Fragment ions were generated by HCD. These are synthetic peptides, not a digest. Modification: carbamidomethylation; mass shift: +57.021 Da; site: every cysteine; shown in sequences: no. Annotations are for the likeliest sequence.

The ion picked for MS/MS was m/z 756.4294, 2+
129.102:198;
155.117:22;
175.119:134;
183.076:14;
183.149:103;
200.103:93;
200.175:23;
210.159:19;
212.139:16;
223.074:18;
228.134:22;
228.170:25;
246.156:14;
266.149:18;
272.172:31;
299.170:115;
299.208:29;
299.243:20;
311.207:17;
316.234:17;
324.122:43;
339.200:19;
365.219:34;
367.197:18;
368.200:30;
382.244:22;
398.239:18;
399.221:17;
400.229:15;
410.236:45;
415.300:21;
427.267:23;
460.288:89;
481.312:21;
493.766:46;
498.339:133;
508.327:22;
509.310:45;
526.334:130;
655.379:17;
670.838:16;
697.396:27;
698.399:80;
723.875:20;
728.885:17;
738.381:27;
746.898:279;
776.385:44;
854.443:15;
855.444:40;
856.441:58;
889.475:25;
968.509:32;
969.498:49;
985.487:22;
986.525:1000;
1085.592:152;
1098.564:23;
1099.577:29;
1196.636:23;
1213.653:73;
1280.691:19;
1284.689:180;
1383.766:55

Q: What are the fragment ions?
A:
- y1 +R, 175.12
- y2 +A, 246.16
- y4 +TI, 460.29
- y7 +SND, 776.39
- y8 +L, 889.48
- y9 +P, 986.53
- y9 2+, 493.77
- y10 +V, 1085.59
- y11 +Q, 1213.65
- y12 +A, 1284.69
- y13 +V, 1383.77
- b2 +KV, 228.17
- b3 +A, 299.21
- b4 +Q, 427.27
- b5 +V, 526.33
- y9-H2O, 968.51
- y9-NH3, 969.50
- y11-NH3, 1196.64
- b2-H2O, 210.16
- b4-NH3, 410.24
- b5-H2O, 508.33
- b5-NH3, 509.31
- a2, 200.18
- a5, 498.34
- int AQ, 200.10
- int QV, 228.13
- int VAQ, 299.17
- int VAQV, 398.24

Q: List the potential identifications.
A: KVAQVPLSNDTIAR - 0.99

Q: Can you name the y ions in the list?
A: y1, y2, y4, y7, y8, y9, y10, y11, y12 and y13.

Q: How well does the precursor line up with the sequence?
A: The m/z calculates to 756.4306, so the error is -1.6 ppm.